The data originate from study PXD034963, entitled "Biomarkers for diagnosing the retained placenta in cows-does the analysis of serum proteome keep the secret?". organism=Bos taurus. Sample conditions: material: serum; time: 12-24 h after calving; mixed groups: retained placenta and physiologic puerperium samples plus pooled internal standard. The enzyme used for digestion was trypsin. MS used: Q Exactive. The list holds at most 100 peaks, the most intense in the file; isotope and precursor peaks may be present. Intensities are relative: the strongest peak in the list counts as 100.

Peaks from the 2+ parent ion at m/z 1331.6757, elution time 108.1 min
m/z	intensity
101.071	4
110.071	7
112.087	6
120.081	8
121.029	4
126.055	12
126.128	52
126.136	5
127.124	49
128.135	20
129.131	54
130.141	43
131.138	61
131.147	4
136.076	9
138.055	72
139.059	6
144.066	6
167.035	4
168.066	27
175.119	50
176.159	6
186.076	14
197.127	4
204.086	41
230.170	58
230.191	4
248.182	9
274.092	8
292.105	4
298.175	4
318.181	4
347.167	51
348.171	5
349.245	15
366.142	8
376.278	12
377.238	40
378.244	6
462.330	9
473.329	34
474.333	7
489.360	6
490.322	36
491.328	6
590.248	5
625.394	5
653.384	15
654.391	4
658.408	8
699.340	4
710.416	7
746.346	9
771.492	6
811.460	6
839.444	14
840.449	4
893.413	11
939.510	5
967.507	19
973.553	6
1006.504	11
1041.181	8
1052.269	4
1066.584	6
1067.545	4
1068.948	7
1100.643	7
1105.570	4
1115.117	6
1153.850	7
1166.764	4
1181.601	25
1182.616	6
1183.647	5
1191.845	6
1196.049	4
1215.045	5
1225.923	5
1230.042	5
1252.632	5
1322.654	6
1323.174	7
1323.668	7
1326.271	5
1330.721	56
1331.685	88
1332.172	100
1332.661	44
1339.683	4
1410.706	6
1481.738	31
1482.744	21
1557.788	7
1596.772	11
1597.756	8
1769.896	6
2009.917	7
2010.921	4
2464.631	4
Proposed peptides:
* [TMT6plex]-FLYGEQVDGTAFVIFGVQDGDR (99%)
Modifications: a TMT 6/10/11-plex tag on the N-terminus; Formula: C119[13C]4H181N28[15N]O37; Theoretical neutral mass: 2661.3278 Da; Precursor mass error: +3.4 ppm; Intensity explained: 55%; Bonds covered: 17 of 21; Protein: Complement C3 (C3, Q2UVX4); Protein positions: 258-279; Organism: Bos taurus; Precursor neutral mass: 2661.337 Da; Residues whose order the peaks leave open: G9-T10, G16-V17, Q18-D19, G20-D21
Assignments: 131.138 -> reporter; 230.170 -> intact tag; 129.131 -> reporter; 126.128 -> reporter; 347.167 -> y(3); 175.119 -> y(1); 127.124 -> reporter; 130.141 -> reporter; 377.238 -> b(1); 490.322 -> b(2); 1481.738 -> y(14); 1181.601 -> b(8); 1482.744 -> y(14) iso1; 128.135 -> reporter; 967.507 -> b(6); 349.245 -> a(1); 653.384 -> b(3); 839.444 -> b(5); 1006.504 -> y(9); 1596.772 -> y(15); 893.413 -> y(8); 746.346 -> y(7); 462.330 -> a(2); 136.076 -> imm Y; 120.081 -> imm F; 710.416 -> b(4); 1323.668 -> precursor-NH3++ iso1; 1323.174 -> precursor-NH3++; 1557.788 -> b(12); 2009.917 -> y(19); 1066.584 -> b(7); 811.460 -> a(5); 1769.896 -> b(14); 491.328 -> b(2) iso1; 378.244 -> b(1) iso1; 1322.654 -> precursor-H2O++; 1410.706 -> b(11); 112.087 -> imm R-NH3; 625.394 -> a(3); 590.248 -> y(5); 1252.632 -> y(11); 348.171 -> y(3) iso1; 126.136 -> reporter; 939.510 -> a(6); 1339.683 -> b(10); 101.071 -> imm Q; 2010.921 -> y(19) iso1; 318.181 -> int. AFV; 131.147 -> reporter; 840.449 -> b(5) iso1; 1105.570 -> y(10); 654.391 -> b(3) iso1